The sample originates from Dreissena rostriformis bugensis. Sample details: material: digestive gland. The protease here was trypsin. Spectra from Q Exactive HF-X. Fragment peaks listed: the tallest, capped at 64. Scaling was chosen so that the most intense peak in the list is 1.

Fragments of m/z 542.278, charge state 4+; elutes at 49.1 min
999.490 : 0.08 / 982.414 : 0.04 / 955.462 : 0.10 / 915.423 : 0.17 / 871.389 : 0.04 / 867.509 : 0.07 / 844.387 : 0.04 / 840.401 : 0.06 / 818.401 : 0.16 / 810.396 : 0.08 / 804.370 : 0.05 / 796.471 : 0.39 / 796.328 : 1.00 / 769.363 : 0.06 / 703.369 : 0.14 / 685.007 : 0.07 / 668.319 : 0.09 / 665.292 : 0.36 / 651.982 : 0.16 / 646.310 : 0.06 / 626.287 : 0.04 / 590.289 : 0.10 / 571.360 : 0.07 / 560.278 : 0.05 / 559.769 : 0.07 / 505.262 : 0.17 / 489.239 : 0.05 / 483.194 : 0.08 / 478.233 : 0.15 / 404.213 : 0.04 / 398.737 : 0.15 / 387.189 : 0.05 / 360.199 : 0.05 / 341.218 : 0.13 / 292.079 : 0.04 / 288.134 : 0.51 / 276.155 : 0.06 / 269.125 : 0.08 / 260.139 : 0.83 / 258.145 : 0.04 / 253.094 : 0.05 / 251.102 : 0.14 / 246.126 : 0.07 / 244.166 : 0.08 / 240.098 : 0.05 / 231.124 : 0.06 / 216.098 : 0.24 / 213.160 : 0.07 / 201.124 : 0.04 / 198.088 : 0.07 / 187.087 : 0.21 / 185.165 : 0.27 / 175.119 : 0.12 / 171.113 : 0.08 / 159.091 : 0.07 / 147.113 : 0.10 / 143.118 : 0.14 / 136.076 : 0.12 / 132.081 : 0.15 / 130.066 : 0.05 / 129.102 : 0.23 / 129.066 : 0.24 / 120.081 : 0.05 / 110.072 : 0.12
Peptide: LVEENRDNIKHDLTEANR - 99%
PTMs: none | Molecular formula: C89H148N30O33 | Calculated mass: 2165.0825 Da | Explained intensity: 17% | Bond coverage: 9 of 17 | Neutral mass: 2165.083 Da
What each peak is:
m/z 175.119: y1
m/z 360.199: y3
m/z 489.239: y4
m/z 590.289: y5
m/z 703.369: y6
m/z 818.401: y7
m/z 955.462: y8
m/z 478.233: y8++
m/z 651.982: y16+++
m/z 685.007: y17+++
m/z 213.160: b2
m/z 185.165: a2
m/z 110.072: imm H